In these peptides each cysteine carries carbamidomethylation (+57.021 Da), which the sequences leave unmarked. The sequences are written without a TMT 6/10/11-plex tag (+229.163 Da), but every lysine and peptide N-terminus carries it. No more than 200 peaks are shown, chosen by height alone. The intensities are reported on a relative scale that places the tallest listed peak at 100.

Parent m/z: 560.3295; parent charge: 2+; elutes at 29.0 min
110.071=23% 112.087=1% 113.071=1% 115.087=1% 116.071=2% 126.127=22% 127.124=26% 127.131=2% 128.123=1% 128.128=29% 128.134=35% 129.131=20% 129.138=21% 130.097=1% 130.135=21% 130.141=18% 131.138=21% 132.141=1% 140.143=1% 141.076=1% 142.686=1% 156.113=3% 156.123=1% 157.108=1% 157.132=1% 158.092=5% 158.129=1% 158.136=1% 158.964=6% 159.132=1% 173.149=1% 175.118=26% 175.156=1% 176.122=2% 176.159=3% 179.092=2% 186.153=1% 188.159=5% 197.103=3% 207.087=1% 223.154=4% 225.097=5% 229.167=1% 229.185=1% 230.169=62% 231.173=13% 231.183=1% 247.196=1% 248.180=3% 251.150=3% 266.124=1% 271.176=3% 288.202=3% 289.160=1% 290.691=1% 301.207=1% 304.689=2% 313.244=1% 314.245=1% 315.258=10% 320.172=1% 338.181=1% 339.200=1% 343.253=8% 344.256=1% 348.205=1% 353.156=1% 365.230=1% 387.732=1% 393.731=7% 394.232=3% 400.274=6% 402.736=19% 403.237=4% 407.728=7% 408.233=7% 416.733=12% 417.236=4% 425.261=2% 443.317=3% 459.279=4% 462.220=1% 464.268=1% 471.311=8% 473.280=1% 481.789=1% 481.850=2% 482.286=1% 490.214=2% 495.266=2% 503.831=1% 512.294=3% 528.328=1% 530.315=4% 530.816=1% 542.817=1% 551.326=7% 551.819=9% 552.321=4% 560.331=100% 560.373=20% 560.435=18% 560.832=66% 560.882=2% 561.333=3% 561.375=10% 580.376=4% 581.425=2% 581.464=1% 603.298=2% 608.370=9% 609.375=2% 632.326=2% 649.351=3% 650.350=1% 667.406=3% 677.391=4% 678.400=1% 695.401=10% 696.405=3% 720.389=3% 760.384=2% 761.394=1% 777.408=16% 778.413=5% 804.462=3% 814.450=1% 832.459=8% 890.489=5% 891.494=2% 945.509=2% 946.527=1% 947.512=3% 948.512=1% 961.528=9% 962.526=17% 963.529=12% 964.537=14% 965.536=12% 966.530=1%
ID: IGAHSHIR
Certainty: 99%
Modified residues: only the fixed ones
Elemental formula: C46[13C]4H83N16[15N]O12
Monoisotopic mass: 1118.6512 Da
Precursor mass error: -6.0 ppm
Matched intensity: 76%
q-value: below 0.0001
From protein: RuvB-like 2 (Ruvbl2, Q9WTM5)
Residues: 22-29
Measured neutral mass: 1118.644 Da
Residues whose order the peaks leave open: none
Ion assignments: 175.118 -> y1, 288.202 -> y2, 425.261 -> y3, 512.294 -> y4, 649.351 -> y5, 720.389 -> y6, 777.408 -> y7, 343.253 -> b1, 400.274 -> b2, 471.311 -> b3, 608.370 -> b4, 304.689 -> b4++, 695.401 -> b5, 348.205 -> b5++, 832.459 -> b6, 416.733 -> b6++, 473.280 -> b7++, 157.108 -> y1-H2O, 158.092 -> y1-NH3, 271.176 -> y2-NH3, 408.233 -> y3-NH3, 495.266 -> y4-NH3, 632.326 -> y5-NH3, 760.384 -> y7-NH3, 677.391 -> b5-H2O, 339.200 -> b5-H2O++, 814.450 -> b6-H2O, 407.728 -> b6-H2O++, 464.268 -> b7-H2O++, 315.258 -> a1, 443.317 -> a3, 580.376 -> a4, 667.406 -> a5, 804.462 -> a6, 551.326 -> p-H2O++, 551.819 -> p-NH3++, 560.331 -> p++, 197.103 -> int(HS-CO), 207.087 -> int(HS-H2O), 223.154 -> int(HI-CO), 225.097 -> int(HS), 251.150 -> int(HI), 266.124 -> int(GAH), 320.172 -> int(SHI-H2O), 338.181 -> int(SHI), 353.156 -> int(GAHS), 110.071 -> immonium H, 112.087 -> immonium R-NH3, 230.169 -> intact tag, 126.127 -> reporter ion, 127.124 -> reporter ion, 127.131 -> reporter ion, 128.123 -> reporter ion, 128.128 -> reporter ion, 128.134 -> reporter ion, 129.131 -> reporter ion, 129.138 -> reporter ion, 130.135 -> reporter ion, 130.141 -> reporter ion, 131.138 -> reporter ion, 132.141 -> reporter ion M+1, 176.122 -> y1 M+1, 231.173 -> intact tag M+1, 344.256 -> b1 M+1, 417.236 -> b6++ M+1, 552.321 -> p-NH3++ M+1, 560.832 -> p++ M+1, 561.333 -> p++ M+2, 609.375 -> b4 M+1, 650.350 -> y5 M+1, 678.400 -> b5-H2O M+1, 696.405 -> b5 M+1, 761.394 -> y7-NH3 M+1, 778.413 -> y7 M+1

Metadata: The sample was prepared from Mus musculus. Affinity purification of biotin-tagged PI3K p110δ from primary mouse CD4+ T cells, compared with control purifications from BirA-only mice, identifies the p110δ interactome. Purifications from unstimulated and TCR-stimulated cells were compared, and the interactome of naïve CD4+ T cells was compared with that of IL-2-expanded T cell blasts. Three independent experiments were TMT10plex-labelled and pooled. Experimental condition: material: CD4+ T cell blasts; extract: streptavidin affinity purification; mixed: p110δ-AviTag vs control pull-down, unstimulated vs TCR-stimulated. Proteins were cut into peptides with trypsin. The instrument in this experiment was Q Exactive Plus; ions were fragmented by HCD.